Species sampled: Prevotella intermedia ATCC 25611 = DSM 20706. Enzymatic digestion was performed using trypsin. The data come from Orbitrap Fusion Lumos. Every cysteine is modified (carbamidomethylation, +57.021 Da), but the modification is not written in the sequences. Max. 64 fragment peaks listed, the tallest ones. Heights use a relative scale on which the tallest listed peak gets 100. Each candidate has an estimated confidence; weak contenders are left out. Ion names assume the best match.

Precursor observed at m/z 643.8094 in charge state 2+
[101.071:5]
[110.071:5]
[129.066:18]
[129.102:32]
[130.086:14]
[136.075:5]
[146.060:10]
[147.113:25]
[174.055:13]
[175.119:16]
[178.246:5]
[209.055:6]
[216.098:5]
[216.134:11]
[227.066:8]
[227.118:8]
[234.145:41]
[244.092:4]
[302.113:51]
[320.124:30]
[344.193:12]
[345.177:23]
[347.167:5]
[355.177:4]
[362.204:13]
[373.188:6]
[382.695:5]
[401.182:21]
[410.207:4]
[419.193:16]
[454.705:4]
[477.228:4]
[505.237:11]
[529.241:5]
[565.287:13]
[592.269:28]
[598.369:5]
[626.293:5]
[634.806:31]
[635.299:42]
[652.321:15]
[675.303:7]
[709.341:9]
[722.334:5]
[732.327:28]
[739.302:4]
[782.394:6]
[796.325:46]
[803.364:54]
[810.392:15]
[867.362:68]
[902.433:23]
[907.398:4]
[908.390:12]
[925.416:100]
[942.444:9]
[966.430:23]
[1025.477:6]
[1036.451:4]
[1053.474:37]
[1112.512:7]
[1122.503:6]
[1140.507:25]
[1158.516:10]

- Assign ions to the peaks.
  147.113 y1+, 234.145 y2+, 362.204 y3+, 477.228 y4+, 635.299 y6+, 722.334 y7+, 565.287 b4+, 652.321 b5+, 709.341 b6+, 355.177 b6++, 810.392 b7+, 925.416 b8+, 1053.474 b9+, 1140.507 b10+, 129.102 y1-H2O+, 130.086 y1-NH3+, 216.134 y2-H2O+, 344.193 y3-H2O+, 345.177 y3-NH3+, 907.398 b8-H2O+, 908.390 b8-NH3+, 1036.451 b9-NH3+, 1122.503 b10-H2O+, 782.394 a7+, 1025.477 a9+, 1112.512 a10+, 634.806 precursor-H2O++, 216.098 QS internal, 244.092 DQ internal, 101.071 Q immonium

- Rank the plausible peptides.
  RFNFSGTDQSK 0.99

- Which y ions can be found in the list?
  y1, y2, y3, y4, y6 and y7.

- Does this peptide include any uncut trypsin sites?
  Yes: after R1 (1 in all).

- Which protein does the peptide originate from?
  Energy-dependent translational throttle protein EttA (ettA, A0A246EX97), residues 441 to 451.

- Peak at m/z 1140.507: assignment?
  It is b10+ at m/z 1140.507: the first 10 residues (RFNFSGTDQS), charge 1+.